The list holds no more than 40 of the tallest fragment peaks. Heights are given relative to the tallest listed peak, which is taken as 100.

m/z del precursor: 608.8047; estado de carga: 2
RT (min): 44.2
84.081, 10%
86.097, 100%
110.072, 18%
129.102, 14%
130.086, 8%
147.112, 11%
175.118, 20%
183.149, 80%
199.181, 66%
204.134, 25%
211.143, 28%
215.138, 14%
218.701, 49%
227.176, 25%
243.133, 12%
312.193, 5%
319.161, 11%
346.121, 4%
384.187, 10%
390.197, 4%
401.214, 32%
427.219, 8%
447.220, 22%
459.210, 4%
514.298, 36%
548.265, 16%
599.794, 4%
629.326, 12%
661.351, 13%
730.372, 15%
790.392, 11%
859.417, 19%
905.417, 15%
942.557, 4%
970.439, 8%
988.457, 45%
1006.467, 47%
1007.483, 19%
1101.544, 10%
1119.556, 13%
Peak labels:
147.112,y1 +K
204.134,y2 +G
319.161,y3 +D
390.197,y4 +A
447.220,y5 +G
548.265,y6 +T
661.351,y7 +L
790.392,y8 +E
905.417,y9 +D
1006.467,y10 +T
1119.556,y11 +L
211.143,b2 +PL
312.193,b3 +T
427.219,b4 +D
129.102,y1-H2O
130.086,y1-NH3
988.457,y10-H2O
1101.544,y11-H2O
183.149,a2
599.794,p-H2O++
215.138,internal LT
243.133,internal EL
346.121,internal TDE
459.210,internal LTDE
84.081,immonium K-NH3
86.097,immonium L/I
First choice: PLTDELTGADGK (99%)
Modified residues: none
Theoretical neutral mass: 1215.5983 Da
Precursor mass error: -2.8 ppm
Intensity explained: 62%
Cleavages seen: 11 of 11
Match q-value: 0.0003
Protein match: Aconitate hydratase, mitochondrial (mAcon1, Q9VIE8)
Taxon: Drosophila melanogaster
Precursor neutral mass: 1215.595 Da
Stretches of unproven order: none

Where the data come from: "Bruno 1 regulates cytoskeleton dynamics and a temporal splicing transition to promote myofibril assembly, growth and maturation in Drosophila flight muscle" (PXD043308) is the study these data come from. Species: Drosophila melanogaster. Sample conditions: material: flight muscle. The proteins had been digested by trypsin. Fragment spectra were generated by HCD and measured on Q Exactive HF.